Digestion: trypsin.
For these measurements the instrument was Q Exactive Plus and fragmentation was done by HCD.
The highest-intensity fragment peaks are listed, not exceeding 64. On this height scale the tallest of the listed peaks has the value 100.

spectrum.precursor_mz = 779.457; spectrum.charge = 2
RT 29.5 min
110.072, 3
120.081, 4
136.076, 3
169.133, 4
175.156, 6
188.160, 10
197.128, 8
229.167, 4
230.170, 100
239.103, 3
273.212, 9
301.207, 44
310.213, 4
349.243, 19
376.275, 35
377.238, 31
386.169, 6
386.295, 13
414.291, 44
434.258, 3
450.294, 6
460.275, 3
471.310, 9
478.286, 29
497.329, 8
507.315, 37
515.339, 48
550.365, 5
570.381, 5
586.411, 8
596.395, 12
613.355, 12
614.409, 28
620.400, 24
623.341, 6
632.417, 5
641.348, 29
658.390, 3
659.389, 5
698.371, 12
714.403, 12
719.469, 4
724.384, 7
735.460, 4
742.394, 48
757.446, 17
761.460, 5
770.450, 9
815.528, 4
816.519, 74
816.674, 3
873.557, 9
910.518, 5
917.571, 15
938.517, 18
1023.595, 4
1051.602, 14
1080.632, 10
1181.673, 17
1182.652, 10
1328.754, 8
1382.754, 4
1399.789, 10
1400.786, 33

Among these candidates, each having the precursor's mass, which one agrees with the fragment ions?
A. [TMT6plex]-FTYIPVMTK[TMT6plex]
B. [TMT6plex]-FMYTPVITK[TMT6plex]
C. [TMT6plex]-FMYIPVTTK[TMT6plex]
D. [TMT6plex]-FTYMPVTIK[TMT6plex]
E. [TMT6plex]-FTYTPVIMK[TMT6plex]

[TMT6plex]-FTYTPVIMK[TMT6plex] (E). The matched b and y ions number 8 for A, 4 for B, 4 for C, 8 for D and 15 for E.

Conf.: high, 99%
What each peak is: 120.081 immonium F | 136.076 immonium Y | 169.133 internal PV-CO | 197.128 internal PV | 230.170 whole tag | 310.213 internal PVI | 349.243 a1 | 376.275 y1 | 377.238 b1 | 450.294 a2 | 460.275 b2-H2O | 478.286 b2 | 507.315 y2 | 613.355 a3 | 620.400 y3 | 623.341 b3-H2O | 641.348 b3 | 714.403 a4 | 719.469 y4 | 724.384 b4-H2O | 742.394 b4 | 770.450 precursor-H2O++ | 816.519 y5 | 910.518 a6 | 917.571 y6 | 938.517 b6 | 1051.602 b7 | 1080.632 y7 | 1181.673 y8 | 1182.652 b8